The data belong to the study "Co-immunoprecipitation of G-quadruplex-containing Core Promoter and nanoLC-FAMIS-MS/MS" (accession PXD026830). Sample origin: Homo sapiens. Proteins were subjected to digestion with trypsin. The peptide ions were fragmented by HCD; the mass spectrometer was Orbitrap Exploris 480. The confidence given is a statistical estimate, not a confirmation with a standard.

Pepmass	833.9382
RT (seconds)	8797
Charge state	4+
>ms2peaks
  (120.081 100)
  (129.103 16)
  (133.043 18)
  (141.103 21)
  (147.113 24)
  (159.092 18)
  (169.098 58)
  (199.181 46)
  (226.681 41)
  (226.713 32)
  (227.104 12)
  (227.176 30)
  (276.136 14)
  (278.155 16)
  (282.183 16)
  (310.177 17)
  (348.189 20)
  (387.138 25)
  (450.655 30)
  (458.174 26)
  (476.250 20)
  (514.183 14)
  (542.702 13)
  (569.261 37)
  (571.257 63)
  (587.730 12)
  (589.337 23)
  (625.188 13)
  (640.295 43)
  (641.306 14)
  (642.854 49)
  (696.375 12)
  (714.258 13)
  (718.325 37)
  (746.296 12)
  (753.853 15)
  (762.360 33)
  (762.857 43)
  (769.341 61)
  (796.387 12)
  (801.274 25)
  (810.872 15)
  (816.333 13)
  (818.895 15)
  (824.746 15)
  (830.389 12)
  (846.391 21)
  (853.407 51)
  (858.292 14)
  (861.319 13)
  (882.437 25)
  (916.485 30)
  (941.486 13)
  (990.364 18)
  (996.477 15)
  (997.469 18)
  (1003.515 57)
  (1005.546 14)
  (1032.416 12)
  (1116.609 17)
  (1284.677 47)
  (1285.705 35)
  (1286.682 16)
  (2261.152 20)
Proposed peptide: ILPTWMLAEHLSDQNLSVPAISGGNVIQGSGK [90%]
Chemical formula: C147H238N40O46S
Monoisotopic mass: 3331.7235 Da
Cleavages seen: 9 of 31
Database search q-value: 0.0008
Protein match: Aprataxin and PNK-like factor (APLF, Q8IW19)
Organism: Homo sapiens
Precursor neutral mass: 3331.724 Da
Assigned peaks: y1-H2O+ at 129.103 | y1+ at 147.113 | imm. W at 159.092 | a2+ at 199.181 | b2+ at 227.176 | internal PAI at 282.183 | y4+ at 348.189 | y5+ at 476.250 | y6+ at 589.337 | y14++ at 642.854 | y10+ at 916.485 | y11+ at 1003.515 | y12+ at 1116.609 | y14+ at 1284.677 | y23-NH3+ at 2261.152
Probably mixed in: TEGDEEAEEEQEENLEASGDYK [z=3] - y2+ at 310.177 | y5+ at 569.261 | y6+ at 640.295 | y7+ at 769.341 | b8+ at 861.319 | b9+ at 990.364